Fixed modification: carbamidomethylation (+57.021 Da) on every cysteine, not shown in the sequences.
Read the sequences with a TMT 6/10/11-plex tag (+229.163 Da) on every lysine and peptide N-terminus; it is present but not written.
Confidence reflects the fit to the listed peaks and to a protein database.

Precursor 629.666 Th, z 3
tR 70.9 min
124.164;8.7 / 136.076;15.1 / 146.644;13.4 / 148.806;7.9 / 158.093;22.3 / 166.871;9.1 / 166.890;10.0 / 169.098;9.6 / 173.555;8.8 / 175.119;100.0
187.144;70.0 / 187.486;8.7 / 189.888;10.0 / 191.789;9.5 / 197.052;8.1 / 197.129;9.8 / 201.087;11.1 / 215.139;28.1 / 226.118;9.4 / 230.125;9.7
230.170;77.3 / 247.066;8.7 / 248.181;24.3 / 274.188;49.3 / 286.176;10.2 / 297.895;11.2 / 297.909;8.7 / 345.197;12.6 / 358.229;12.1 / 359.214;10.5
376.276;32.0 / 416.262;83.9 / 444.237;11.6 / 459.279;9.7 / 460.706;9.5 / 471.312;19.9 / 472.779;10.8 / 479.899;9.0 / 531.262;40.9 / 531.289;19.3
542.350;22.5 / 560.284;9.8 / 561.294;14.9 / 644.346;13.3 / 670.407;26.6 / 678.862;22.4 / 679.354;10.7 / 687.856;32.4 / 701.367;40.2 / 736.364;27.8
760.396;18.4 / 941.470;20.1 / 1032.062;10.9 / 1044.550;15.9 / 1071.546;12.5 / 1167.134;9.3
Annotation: 175.12: y1, 416.26: y4, 531.29: y5, 444.24: y8²⁺, 345.20: b1, 531.26: b3, 644.35: b4, 701.37: b5, 1071.55: b9, 736.36: b12²⁺, 158.09: y1-NH3, 230.17: intact tag
First choice: DADIGVAEAERDAGIR
P(correct): 99%
Mods: only the fixed ones
Molecular formula: C75[13C]4H132N23[15N]O29
Theoretical neutral mass: 1885.9697 Da
Share of listed intensity explained: 40%
Source protein: Flotillin-2 (Flot2, Q60634)
Position in protein: 178-193
Taxon: Mus musculus
Stretches of unproven order: A2-D3, V6-E8, E10-R11, A13-I15

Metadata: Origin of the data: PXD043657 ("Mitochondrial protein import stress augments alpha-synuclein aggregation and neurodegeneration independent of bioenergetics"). The specimen is from Mus musculus. Mouse model of Parkinson disease expressing A53T alpha-synuclein was compared with the same model carrying a mild mitochondrial protein import clogger (Ant1 mutant). Detergent-insoluble fractions of spinal cord were analysed by TMT proteomics to find co-aggregating mitochondrial proteins. Sample conditions: material: spinal cord, Triton X-100 insoluble fraction; extract: 0.5% Triton X-100 insoluble fraction. For digestion, trypsin was used. Instrument = Orbitrap Fusion Lumos.